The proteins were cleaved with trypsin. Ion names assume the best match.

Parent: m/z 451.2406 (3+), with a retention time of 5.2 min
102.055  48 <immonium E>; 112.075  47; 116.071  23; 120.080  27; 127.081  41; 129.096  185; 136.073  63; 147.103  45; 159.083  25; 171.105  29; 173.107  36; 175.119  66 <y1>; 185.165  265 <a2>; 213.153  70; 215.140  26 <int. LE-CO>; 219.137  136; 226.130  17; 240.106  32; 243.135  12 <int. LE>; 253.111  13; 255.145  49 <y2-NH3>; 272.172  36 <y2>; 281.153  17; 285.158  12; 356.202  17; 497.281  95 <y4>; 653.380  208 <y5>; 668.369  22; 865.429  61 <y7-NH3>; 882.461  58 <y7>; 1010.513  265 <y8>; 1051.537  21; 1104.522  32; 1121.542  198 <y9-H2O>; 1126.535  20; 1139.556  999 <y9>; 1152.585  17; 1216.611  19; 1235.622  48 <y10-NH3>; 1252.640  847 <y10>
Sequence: VLEQNDRPQPR
Confidence: 0.99
Chemical formula: C56H94N20O19; Theoretical neutral mass: 1350.7004 Da; Explained intensity: 77%; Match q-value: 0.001; Specificity: one end was not made by the enzyme; Order taken from the database: N5-D6, P8-Q9